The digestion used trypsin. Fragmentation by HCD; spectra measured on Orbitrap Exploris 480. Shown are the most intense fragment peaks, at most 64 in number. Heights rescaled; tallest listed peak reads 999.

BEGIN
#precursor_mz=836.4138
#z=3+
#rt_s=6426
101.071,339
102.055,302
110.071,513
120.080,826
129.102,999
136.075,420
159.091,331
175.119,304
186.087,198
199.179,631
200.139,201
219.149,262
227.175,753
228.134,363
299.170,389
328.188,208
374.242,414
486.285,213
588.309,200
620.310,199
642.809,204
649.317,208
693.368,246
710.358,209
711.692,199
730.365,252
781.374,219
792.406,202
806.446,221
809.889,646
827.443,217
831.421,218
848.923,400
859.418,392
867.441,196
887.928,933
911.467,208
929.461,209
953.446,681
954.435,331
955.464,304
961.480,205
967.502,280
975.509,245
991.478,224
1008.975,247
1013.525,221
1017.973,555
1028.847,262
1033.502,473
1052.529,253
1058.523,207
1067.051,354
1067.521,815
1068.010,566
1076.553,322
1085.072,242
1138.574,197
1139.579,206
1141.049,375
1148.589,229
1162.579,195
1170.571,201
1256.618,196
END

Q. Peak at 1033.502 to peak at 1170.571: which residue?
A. Gap of 137.069 observed, consistent with residue mass 137.059 for histidine (H).

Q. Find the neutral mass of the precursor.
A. 2506.220 Da, calculated as (m/z − 1.00728) × 3.

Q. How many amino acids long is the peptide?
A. The peptide has 23 residues.

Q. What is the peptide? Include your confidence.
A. LLFVEMGVGYDLHGQDITAAAMR
Certainty: 0.90

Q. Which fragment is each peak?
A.
* 101.071 = Q immonium
* 102.055 = E immonium
* 110.071 = H immonium
* 120.080 = F immonium
* 136.075 = Y immonium
* 175.119 = y1
* 186.087 = internal GQ
* 199.179 = a2
* 227.175 = b2
* 374.242 = b3
* 620.310 = y6
* 781.374 = y14²⁺
* 809.889 = y15²⁺
* 859.418 = y16²⁺
* 887.928 = b16²⁺
* 953.446 = y18²⁺
* 1008.975 = y19-H2O²⁺
* 1017.973 = y19²⁺
* 1033.502 = y10
* 1067.521 = y20²⁺
* 1141.049 = y21²⁺
* 1170.571 = y11